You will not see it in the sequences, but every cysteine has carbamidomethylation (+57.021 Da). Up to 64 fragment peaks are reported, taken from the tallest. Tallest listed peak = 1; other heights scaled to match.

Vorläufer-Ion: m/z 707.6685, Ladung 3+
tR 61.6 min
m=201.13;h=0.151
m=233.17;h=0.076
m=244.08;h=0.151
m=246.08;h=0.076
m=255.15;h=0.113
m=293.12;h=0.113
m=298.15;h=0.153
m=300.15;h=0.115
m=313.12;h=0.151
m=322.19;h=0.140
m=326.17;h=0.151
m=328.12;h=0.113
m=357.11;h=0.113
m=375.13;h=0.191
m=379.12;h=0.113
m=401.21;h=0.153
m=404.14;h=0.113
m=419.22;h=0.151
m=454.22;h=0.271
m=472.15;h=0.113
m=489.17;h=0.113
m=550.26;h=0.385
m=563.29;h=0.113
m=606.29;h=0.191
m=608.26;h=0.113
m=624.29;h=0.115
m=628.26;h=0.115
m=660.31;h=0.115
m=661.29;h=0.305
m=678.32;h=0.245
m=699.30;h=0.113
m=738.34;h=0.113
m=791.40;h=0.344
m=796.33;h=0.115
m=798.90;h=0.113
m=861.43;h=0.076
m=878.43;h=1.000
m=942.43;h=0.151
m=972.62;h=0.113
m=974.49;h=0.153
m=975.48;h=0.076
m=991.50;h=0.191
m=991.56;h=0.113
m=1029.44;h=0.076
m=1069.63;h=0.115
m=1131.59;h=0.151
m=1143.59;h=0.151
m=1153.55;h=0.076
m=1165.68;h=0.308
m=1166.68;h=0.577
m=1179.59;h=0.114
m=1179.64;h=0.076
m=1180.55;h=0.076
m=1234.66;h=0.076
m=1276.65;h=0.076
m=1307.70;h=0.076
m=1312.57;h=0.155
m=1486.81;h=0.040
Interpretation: GGMENPLDQSTISLQMGTNK (strong)
PTMs: none
Chemical formula: C86H145N25O33S2
Bond coverage: 11 of 19
Observed mass: 2119.984 Da
Residues whose order the peaks leave open: G1-M3, P6-L7, D8-Q9, S10-T11, G17-K20
Matched peaks: 419.22 y4 | 550.26 y5 | 678.32 y6 | 791.40 y7 | 878.43 y8 | 991.50 y9 | 1179.59 y11 | 246.08 b3 | 375.13 b4 | 489.17 b5 | 699.30 b7 | 401.21 y4-H2O | 660.31 y6-H2O | 661.29 y6-NH3 | 974.49 y9-NH3 | 472.15 b5-NH3 | 796.33 b8-H2O | 1312.57 b13-H2O | 454.22 int. ENPL

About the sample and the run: The sample is from Oncorhynchus mykiss. Sample conditions: material: posterior intestinal mucosa; treatment: Yersinia ruckeri biotype 1 (CSF007-82) bath exposure; time: 3 days post exposure; extract: FASP tryptic digest. Proteins were proteolysed with trypsin. The experiment used TripleTOF 5600 as its mass spectrometer.